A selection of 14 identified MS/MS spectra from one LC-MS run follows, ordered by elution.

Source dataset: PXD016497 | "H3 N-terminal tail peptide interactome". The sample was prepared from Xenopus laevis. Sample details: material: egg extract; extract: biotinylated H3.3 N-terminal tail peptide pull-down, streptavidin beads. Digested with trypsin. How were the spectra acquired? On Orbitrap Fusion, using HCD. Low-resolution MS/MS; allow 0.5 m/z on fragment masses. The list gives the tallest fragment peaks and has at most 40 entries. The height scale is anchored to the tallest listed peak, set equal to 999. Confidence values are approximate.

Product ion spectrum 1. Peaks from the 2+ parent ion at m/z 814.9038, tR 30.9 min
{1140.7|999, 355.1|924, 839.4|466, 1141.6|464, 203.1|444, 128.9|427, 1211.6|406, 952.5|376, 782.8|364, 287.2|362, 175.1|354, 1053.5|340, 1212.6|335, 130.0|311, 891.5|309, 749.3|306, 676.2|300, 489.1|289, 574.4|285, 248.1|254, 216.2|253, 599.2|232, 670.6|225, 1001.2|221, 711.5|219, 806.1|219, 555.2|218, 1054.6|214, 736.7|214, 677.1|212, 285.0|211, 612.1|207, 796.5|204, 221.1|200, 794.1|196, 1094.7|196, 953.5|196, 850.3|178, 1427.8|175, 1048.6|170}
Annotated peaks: y1-H2O = 128.9; a2 = 175.1; b2 = 203.1; y2 = 248.1; b5 = 489.1; y12++ = 670.6; y6 = 676.2; y14++ = 749.3; precursor-H2O++ = 806.1; y7 = 839.4; y8 = 952.5; y9 = 1053.5; y9 isotope = 1054.6; y10 = 1140.7; y10 isotope = 1141.6; y11 = 1211.6; y11 isotope = 1212.6
Proposed sequence: MASQASTLYSNNITK, very high, 99%
Precursor error: +3.4 ppm
Share of listed intensity explained: 51%
From protein: NAD(P) transhydrogenase, mitochondrial (nnt.L, Q66J07)
Taxon: Xenopus laevis
Residues the ladder does not order: S10-I13, T14-K15

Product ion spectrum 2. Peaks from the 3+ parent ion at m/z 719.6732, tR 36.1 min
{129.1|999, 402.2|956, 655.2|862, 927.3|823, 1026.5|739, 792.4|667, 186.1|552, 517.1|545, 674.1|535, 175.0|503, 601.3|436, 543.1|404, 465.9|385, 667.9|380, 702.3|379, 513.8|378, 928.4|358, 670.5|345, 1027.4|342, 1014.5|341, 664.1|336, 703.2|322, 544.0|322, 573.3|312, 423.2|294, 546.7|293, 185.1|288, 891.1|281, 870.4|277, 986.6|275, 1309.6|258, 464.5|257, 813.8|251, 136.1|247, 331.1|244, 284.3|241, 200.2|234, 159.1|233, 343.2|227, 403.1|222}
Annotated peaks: y1 = 175.0; b2 = 186.1; y9++ or y14+++ = 513.8; b10++ = 517.1; y15+++ = 543.1; y12++ = 655.2; y15++ = 813.8; y7 = 870.4; y8 = 927.3; y8 isotope = 928.4; y18++ = 986.6; y9 = 1026.5; y9 isotope = 1027.4; y12 = 1309.6
Proposed sequence: GKTEDSDDPSVVGEFKGSFR, high, 90%
Precursor error: -2.0 ppm
Share of listed intensity explained: 40%
Residues the ladder does not order: G1-K2, T3-D5, S6-D8, P9-S10, E14-F19

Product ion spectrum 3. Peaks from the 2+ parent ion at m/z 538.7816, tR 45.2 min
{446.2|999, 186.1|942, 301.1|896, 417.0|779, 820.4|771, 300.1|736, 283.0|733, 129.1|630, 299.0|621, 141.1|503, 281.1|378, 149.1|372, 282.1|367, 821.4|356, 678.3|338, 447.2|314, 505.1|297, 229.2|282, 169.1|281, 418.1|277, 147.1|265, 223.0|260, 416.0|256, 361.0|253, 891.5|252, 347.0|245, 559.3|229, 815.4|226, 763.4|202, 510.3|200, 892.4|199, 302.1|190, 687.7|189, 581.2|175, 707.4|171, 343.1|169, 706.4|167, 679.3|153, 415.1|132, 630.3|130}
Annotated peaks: y1-H2O = 129.1; y1 = 147.1; b3-NH3 = 169.1; b3 = 186.1; a4 = 229.2; a6 = 343.1; y4 = 446.2; y4 isotope = 447.2; y11++ = 510.3; y5 = 559.3; y6 = 706.4; y7 = 763.4; y8 = 820.4; y8 isotope = 821.4; y9 = 891.5
Proposed sequence: GGAAGGFLPAMK, very high, 99%
Precursor error: +0.2 ppm
Share of listed intensity explained: 41%
Residues the ladder does not order: G2-A3, P9-M11

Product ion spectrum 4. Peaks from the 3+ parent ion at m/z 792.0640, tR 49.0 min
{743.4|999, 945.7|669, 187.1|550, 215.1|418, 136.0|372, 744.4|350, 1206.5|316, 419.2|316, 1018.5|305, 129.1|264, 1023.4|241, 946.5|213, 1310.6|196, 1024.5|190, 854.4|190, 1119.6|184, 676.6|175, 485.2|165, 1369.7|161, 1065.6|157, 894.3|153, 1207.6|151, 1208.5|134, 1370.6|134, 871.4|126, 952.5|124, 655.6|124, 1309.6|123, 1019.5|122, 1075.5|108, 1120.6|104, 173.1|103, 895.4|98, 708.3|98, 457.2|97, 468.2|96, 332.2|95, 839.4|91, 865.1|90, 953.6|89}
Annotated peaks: immonium Y = 136.0; a2 = 173.1; a4 = 457.2; b4 = 485.2; y12++ = 655.6; b12++ or y18+++ = 676.6; y6 = 708.3; b7 = 839.4; y8 = 894.3; y8 isotope = 895.4; y17++ = 945.7; b8 = 952.5; b8 isotope = 953.6; y9 = 1023.4; y9 isotope = 1024.5; b9 = 1065.6; y12 = 1309.6
Proposed sequence: SLFHPEQLITGKEDAANNYAR, high, 90%
Precursor error: -0.5 ppm
Share of listed intensity explained: 35%
Residues the ladder does not order: S1-H4, P5-Q7, T10-K12, D14-A15, A16-R21

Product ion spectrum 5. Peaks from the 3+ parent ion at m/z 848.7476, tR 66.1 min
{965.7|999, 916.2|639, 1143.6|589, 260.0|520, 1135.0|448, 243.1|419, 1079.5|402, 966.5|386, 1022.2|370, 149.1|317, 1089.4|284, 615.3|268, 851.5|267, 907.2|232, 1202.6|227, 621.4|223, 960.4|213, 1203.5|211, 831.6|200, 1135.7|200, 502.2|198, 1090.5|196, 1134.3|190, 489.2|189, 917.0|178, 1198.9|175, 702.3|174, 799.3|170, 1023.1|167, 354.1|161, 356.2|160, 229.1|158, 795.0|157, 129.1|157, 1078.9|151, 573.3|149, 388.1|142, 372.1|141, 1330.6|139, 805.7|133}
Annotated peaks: y1-H2O = 129.1; b2 = 260.0; b3 = 388.1; b4 or y4 = 502.2; y5 = 573.3; b5 = 615.3; y6 = 702.3; y13++ = 795.0; y7 = 831.6; y14++ = 851.5; y15++ = 916.2; y8 = 960.4; y16++ = 965.7; y17++ or b17++ = 1022.2; y18++ = 1079.5; y9 = 1089.4; y9 isotope = 1090.5; b19++ = 1135.7; y10 = 1202.6; y10 isotope = 1203.5; y11 = 1330.6
Proposed sequence: MQQNIVELEEQLEEEEAARQK, very high, 99%
Precursor error: +1.4 ppm
Share of listed intensity explained: 57%
Residues the ladder does not order: M1-Q2, N4-I5, A17-R19, Q20-K21

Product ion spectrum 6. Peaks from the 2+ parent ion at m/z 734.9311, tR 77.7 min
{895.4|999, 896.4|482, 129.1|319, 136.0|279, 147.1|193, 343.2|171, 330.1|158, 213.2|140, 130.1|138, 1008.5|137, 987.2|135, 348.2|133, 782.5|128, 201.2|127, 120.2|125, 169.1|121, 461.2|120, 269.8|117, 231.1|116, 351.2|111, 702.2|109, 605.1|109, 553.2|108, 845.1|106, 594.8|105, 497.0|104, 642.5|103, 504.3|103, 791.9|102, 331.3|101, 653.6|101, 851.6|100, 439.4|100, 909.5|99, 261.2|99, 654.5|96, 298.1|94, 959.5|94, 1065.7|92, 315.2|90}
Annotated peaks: b2-H2O = 231.1; b3-H2O = 330.1; y3 = 343.2; b3 = 348.2; b4 = 461.2; y5 = 553.2; y9 = 895.4; y9 isotope = 896.4; y10 = 1008.5
Proposed sequence: FTVLLPSGTPLPAR, high, 90%
Precursor error: +1.8 ppm
Share of listed intensity explained: 39%
Residues the ladder does not order: F1-V3, P6-T9, P10-L11, P12-R14

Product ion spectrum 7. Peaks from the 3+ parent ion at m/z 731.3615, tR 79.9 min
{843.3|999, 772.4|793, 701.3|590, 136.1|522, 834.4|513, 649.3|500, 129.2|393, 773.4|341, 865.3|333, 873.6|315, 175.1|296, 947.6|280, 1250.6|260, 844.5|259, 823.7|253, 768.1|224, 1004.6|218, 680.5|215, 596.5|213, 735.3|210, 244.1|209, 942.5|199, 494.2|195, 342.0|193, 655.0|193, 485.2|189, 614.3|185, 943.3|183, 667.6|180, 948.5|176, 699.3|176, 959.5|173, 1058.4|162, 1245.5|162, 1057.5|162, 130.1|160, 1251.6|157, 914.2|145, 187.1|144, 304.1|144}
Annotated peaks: b2 = 129.2; immonium Y = 136.1; y1 = 175.1; y3 = 485.2; b5 = 494.2; y4 = 614.3; y5 = 701.3; b7 = 735.3; y6 = 772.4; y6 isotope = 773.4; b8 = 834.4; y7 = 843.3; y8 = 942.5; b9 = 947.6; b9 isotope = 948.5; b10 = 1004.6; y9 = 1057.5; y11 = 1245.5; b12 = 1250.6; b12 isotope = 1251.6
Proposed sequence: AGYSDKIVIGMDVAASEFYR, very high, 99%
Precursor error: +0.3 ppm
Share of listed intensity explained: 61%
From protein: phosphopyruvate hydratase (eno1.L, Q8AVT0)
Taxon: Xenopus laevis
Residues the ladder does not order: A1-G2, Y3-D5, K6-I7, F18-Y19

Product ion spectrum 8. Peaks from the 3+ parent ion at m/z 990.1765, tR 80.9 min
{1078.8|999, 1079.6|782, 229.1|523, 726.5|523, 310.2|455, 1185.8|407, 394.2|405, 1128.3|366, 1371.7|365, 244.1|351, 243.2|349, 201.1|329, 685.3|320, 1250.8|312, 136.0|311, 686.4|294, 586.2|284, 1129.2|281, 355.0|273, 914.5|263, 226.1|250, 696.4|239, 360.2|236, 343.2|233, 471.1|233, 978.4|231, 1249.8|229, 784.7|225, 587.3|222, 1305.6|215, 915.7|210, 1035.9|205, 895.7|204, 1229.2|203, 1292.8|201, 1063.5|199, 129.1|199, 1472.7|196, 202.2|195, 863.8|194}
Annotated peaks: y1-H2O = 129.1; immonium Y = 136.0; a2 = 201.1; b2 = 229.1; y2 = 310.2; b3 = 343.2; b4 = 471.1; y4 = 586.2; y5 = 685.3; y23+++ = 914.5; y16++ = 978.4; y18++ = 1078.8; y19++ = 1128.3; y21++ = 1249.8
Proposed sequence: VENQENVSNLEITDTELKQVVYIYK, high, 90%
Precursor error: -0.0 ppm
Share of listed intensity explained: 40%
Residues the ladder does not order: V1-E2, E5-N6, S8-N9, L10-V20, Y22-I23, Y24-K25

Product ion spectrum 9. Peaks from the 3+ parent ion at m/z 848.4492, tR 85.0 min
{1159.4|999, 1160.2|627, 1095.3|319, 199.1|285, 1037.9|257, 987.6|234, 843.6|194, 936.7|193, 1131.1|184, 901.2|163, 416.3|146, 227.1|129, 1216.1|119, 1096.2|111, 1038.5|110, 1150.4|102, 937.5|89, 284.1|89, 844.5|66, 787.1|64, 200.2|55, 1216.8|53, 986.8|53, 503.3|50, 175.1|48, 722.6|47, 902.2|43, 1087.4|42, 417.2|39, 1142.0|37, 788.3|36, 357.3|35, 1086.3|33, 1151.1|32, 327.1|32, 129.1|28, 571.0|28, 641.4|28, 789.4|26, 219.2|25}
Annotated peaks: y1 = 175.1; a2 = 199.1; b2 = 227.1; b3 = 284.1; y4 = 416.3; y4 isotope = 417.2; y14++ = 722.6; y15++ = 787.1; y16++ = 843.6; y17++ = 901.2; y18++ = 936.7; y20++ = 1037.9; y21++ = 1095.3; y23++ = 1159.4
Proposed sequence: ILGADTTADLEETGRVLSIGDGIAR, very high, 99%
Precursor error: +0.8 ppm
Share of listed intensity explained: 57%
Residues the ladder does not order: E12-D21, G22-A24

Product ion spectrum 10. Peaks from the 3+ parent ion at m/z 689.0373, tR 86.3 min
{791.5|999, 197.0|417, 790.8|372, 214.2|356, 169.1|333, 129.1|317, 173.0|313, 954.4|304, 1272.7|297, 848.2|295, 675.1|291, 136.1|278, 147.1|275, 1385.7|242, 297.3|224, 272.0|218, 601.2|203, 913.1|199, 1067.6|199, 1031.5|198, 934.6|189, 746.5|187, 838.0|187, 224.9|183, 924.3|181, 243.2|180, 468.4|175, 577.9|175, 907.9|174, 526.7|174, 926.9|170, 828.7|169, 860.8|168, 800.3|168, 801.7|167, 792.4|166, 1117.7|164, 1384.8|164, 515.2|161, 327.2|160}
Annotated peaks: y1-H2O = 129.1; immonium Y = 136.1; y1 = 147.1; b3 = 214.2; b6++ = 243.2; y13++ = 790.8; y16++ = 926.9; y7 = 954.4; y8 = 1067.6; y11 = 1384.8; b14-H2O = 1385.7
Proposed sequence: GGVASLPVLGFLYEERETK, high, 90%
Precursor error: +0.4 ppm
Share of listed intensity explained: 29%
From protein: Protein misato homolog 1 (msto1.L, A0A1L8FDK3)
Taxon: Xenopus laevis
Residues the ladder does not order: G1-V3, A4-L6, P7-V8, L9-F11, Y13-T18

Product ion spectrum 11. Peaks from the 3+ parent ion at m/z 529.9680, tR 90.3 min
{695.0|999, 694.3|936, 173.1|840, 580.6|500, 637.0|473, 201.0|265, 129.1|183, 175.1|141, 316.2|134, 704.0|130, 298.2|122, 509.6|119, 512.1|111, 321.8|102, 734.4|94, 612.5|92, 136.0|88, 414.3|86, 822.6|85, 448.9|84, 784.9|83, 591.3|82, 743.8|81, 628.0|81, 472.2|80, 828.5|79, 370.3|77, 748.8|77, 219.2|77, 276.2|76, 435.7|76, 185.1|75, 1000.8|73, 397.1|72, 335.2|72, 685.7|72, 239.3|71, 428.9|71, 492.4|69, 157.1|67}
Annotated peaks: y1-H2O = 157.1; a2 = 173.1; y1 = 175.1; b2 = 201.0; b3-H2O = 298.2; b3 = 316.2; y10++ = 580.6; y11-H2O++ = 628.0; y11++ = 637.0; y12++ = 694.3; y13++ = 743.8; y7 = 828.5
Proposed sequence: TVDISMILAEAIRR, high, 90%
Precursor error: +0.5 ppm
Share of listed intensity explained: 52%
Residues the ladder does not order: S5-I7, L8-R13

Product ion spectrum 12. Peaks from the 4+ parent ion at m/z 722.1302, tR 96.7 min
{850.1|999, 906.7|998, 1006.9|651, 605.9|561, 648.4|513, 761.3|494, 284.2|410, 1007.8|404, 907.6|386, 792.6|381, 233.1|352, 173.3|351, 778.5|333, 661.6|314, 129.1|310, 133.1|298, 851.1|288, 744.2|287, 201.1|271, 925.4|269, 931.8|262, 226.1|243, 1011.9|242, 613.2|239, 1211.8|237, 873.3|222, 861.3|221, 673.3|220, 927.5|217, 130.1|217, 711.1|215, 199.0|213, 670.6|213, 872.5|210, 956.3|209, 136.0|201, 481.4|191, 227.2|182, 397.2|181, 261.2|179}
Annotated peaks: y1-H2O = 129.1; y3++ = 199.0; a2 = 233.1; b2 = 261.2; y2 = 284.2; y3 = 397.2; b10++ = 481.4; y10++ = 605.9; b7 = 648.4; y11++ = 670.6; y6 = 744.2; b8 = 761.3; y13++ = 792.6; y14++ = 850.1; y7 = 872.5; y15++ = 906.7; y17++ = 1006.9
Proposed sequence: M(ox)ITSAAGILSLLDEDEPQLKEFALHK, very high, 99%
Precursor error: +0.9 ppm
Share of listed intensity explained: 54%
Residues the ladder does not order: M1-I2, T3-G7, E14-D15, P17-L19, E21-A23, H25-K26

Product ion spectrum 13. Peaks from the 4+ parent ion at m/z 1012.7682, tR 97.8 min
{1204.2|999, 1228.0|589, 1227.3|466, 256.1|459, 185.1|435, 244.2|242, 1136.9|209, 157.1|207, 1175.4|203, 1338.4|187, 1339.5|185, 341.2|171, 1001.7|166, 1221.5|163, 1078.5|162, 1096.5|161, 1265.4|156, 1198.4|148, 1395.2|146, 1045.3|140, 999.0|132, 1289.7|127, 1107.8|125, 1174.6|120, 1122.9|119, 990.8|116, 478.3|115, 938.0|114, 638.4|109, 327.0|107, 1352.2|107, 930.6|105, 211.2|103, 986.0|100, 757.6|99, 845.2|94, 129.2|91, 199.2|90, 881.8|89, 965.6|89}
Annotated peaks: a2 = 157.1; b2 = 185.1; y2 = 244.2; b3 = 256.1; a4 = 341.2; y8 = 965.6; b26+++ = 990.8; y25+++ = 1001.7; y9 = 1078.5; y18++ = 1096.5; y29+++ = 1174.6; y31+++ = 1227.3; y21-H2O++ or y32+++ = 1265.4; y22++ = 1338.4; y23++ = 1395.2
Proposed sequence: LAALASDFQEDVLQEKVEEIAEQEHFLLHQETLPK, high, 90%
Precursor error: -1.0 ppm
Share of listed intensity explained: 42%
From protein: Nuclear pore complex protein Nup133 (XELAEV_18018579mg, A0A974DD84)
Taxon: Xenopus laevis
Residues the ladder does not order: L1-A2, A5-S6, D7-E10, D11-V12, Q14-V17, E18-F26, L28-L33, P34-K35

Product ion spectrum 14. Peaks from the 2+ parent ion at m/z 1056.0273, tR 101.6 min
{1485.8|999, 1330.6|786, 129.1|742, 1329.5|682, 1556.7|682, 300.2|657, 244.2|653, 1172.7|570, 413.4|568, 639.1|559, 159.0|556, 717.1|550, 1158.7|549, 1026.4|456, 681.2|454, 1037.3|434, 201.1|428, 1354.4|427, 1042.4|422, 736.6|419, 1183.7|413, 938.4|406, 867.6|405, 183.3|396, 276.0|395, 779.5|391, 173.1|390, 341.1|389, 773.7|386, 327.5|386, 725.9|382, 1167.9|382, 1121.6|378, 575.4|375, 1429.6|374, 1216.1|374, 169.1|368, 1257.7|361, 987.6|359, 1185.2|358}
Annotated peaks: y2 = 276.0; b2 = 300.2; b3 = 413.4; y5 = 681.2; y7 = 938.4; y10 = 1329.5; y12 = 1485.8; y13 = 1556.7
Proposed sequence: WLLAAAGVEFDEQYIETR, high, 90%
Precursor error: +1.4 ppm
Share of listed intensity explained: 25%
Residues the ladder does not order: W1-L2, G7-V8, E9-D11, E12-Q13, Y14-E16, T17-R18